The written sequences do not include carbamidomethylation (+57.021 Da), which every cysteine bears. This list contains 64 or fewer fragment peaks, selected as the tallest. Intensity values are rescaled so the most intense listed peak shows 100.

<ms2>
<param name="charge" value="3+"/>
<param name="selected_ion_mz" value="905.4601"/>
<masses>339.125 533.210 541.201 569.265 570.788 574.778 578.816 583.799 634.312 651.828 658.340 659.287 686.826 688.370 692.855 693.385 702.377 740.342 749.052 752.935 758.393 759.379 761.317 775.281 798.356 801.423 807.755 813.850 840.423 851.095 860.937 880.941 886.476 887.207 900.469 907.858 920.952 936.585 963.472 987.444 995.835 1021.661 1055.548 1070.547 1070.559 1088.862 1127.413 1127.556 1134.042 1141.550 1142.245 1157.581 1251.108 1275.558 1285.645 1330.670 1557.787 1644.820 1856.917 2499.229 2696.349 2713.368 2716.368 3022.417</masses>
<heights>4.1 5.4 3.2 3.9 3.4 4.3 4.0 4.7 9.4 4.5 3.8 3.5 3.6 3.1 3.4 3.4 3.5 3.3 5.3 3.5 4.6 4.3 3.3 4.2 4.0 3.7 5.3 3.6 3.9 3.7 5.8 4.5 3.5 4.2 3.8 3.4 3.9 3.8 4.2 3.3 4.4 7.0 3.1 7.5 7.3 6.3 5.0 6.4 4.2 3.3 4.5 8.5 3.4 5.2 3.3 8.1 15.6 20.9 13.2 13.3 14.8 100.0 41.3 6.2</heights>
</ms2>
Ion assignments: y10 = 1070.547, y11 = 1157.581, y12 = 1285.645, y13 2+ = 692.855, y17 = 1856.917, y23 = 2499.229, b7 = 759.379, b12 = 1330.670, b14 = 1557.787, b15 = 1644.820, y11-NH3 2+ = 570.788, y12-H2O 2+ = 634.312
Possible sequences:
#1 SKDSDLLVHTSFVQSPSSLDHLSSK - 90%
Chemical formula: C117H188N32O42
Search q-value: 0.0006
Protein: Predicted gene, 61592 (Gm61592, A0ABA7IW14)
Order not shown by the fragments: S1-K2, D3-L7, H9-F12, P16-K25

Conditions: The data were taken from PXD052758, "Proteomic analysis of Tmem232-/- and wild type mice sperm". The sample derives from Mus musculus. Sample details: material: sperm from caudal epididymis; time: 8 weeks old; multiplexed genotypes: Tmem232 knockout and wild type. Protein digestion was performed with trypsin. The instrument used was timsTOF Pro. These are deconvoluted peaks, so an ion of higher charge, the precursor included, can appear at its 1+ m/z.